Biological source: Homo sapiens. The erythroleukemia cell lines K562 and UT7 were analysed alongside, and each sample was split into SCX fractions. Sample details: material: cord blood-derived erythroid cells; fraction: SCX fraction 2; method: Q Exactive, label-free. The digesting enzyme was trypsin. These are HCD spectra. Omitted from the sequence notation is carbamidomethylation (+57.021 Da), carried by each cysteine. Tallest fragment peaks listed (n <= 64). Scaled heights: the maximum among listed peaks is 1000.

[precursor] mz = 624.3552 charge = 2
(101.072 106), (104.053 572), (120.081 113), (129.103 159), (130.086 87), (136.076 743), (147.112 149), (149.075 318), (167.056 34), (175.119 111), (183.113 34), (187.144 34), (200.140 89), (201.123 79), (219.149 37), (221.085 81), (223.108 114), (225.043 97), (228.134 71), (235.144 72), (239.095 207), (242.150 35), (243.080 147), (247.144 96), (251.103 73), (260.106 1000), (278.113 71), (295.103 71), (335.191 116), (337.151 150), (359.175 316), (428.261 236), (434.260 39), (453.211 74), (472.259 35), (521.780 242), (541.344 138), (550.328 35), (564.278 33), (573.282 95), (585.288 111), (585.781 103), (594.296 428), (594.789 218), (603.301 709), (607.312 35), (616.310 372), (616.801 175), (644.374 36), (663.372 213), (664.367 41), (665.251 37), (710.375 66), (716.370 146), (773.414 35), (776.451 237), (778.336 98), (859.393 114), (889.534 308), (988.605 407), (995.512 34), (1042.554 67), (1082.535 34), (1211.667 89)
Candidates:
#1 MQVLLTQVSTK: very high
Modified residues: none
Formula: C54H98N14O17S
Mass error: +0.3 ppm
Share of listed intensity explained: 37%
Cleavages seen: 7 of 10
From protein: Tripartite motif-containing protein 10 (TRIM10, Q9UDY6)
Measured neutral mass: 1246.696 Da
What each peak is:
  147.112 y1
  335.191 y3
  434.260 y4
  663.372 y6
  776.451 y7
  889.534 y8
  988.605 y9
  260.106 b2
  359.175 b3
  472.259 b4
  129.103 y1-H2O
  130.086 y1-NH3
  243.080 b2-NH3
  101.072 Q immonium
  104.053 M immonium